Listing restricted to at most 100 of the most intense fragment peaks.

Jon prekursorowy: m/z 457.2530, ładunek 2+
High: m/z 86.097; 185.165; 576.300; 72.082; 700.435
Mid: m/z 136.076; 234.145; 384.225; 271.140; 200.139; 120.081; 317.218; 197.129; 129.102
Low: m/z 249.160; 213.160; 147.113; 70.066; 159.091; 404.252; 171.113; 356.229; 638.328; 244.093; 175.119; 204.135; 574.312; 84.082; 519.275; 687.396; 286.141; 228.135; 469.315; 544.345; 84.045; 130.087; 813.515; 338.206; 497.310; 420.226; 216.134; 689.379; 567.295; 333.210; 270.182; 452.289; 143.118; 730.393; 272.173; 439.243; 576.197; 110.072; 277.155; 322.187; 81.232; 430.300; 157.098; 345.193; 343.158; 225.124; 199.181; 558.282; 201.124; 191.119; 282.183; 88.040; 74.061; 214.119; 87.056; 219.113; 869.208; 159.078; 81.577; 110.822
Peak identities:
147.113: y1
234.145: y2
333.210: y3
404.252: y4
519.275: y5
576.300: y6
689.379: y7
345.193: y7^2+
225.124: b2
338.206: b3
129.102: y1-H2O
130.087: y1-NH3
216.134: y2-H2O
558.282: y6-H2O
84.045: a1
197.129: a2
143.118: internal LG-CO
171.113: internal LG
244.093: internal GDA
286.141: internal LGD
343.158: internal GDAV
72.082: imm(V)
84.082: imm(K-NH3)
86.097: imm(L/I)
88.040: imm(D)
Peptide: (-17.03)-QLLGDAVSK
Estimated confidence: 99%
Elemental formula: C40H68N10O14
Theoretical neutral mass: 912.4916 Da
Matched intensity: 50%
Backbone bonds with an ion: 7 of 8
Source protein: Lem3/Cdc50 (SMACR_03232, A0A8S9A0R6)
Residues whose order the peaks leave open: Q1-L2

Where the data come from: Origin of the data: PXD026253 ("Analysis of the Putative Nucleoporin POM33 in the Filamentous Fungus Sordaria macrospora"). Sample from Sordaria macrospora. Experimental condition: material: mycelium; medium: biomalt maize medium (BMM), liquid; time: 3 days growth; extract: anti-TagRFP-T pulldown, in-gel tryptic digest. enzyme=trypsin. Acquisition instrument: Q Exactive HF. Fragments with a clear isotope pattern were recalculated as singly charged ions.